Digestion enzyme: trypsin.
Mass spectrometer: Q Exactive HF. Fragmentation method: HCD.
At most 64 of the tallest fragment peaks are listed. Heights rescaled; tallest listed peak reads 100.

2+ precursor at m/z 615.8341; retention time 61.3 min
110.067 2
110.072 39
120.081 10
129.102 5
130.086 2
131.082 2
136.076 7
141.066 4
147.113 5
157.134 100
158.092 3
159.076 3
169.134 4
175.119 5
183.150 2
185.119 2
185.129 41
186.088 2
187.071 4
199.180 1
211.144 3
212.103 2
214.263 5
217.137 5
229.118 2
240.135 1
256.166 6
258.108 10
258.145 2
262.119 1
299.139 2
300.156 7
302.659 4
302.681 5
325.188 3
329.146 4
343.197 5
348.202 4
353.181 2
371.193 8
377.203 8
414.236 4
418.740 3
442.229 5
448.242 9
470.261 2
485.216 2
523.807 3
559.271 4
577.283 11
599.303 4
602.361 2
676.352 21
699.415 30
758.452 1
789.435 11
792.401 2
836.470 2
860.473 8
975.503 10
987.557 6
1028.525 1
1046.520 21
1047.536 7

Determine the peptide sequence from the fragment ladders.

Charge 2+ and m/z 615.8341 put the neutral mass of the precursor at 1229.654 Da.

y ladder, starting at 19.018 for water plus a proton, read from the C-terminus:
y1 147.113: +128.095 = K
y3 377.203: +230.090 = a gap, perhaps E + T, or M + V
y4 448.242: +71.039 = A
y5 577.283: +129.041 = E
y6 676.352: +99.069 = V
y7 789.435: +113.083 = L/I
y8 860.473: +71.038 = A
y9 975.503: +115.030 = D
MH+ minus the last y ion: 255.16 = a gap, perhaps R + V

From a start of one proton (1.007), the b ions read from the N-terminal end:
b2 185.129: +184.122 = a gap, perhaps A + L/I
b3 256.166: +71.037 = A
b4 371.193: +115.027 = D
b5 442.229: +71.036 = A

Partial sequence: {184.122}ADALVEA{230.090}K. Mass does not tell L from I, so L stands for either.

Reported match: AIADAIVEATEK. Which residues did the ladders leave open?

184.122 = AI (calculated 184.121)
230.090 = TE (calculated 230.090)
Whole peptide: calculated 1229.650 Da, measured 1229.654.

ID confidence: very high, 99%
Peak annotations: y(1)-H2O = 129.102 | y(1)-NH3 = 130.086 | y(1) = 147.113 | a(2) = 157.134 | AD-CO internal = 159.076 | b(2) = 185.129 | AD internal = 187.071 | VE internal = 229.118 | b(3) = 256.166 | ADA internal = 258.108 | y(2)-H2O = 258.145 | IAD internal = 300.156 | a(4) = 343.197 | b(4)-H2O = 353.181 | b(4) = 371.193 | y(3) = 377.203 | a(5) = 414.236 | b(5) = 442.229 | y(4) = 448.242 | y(5)-H2O = 559.271 | y(5) = 577.283 | y(6) = 676.352 | y(7) = 789.435 | y(8) = 860.473 | y(9) = 975.503 | y(10)-H2O = 1028.525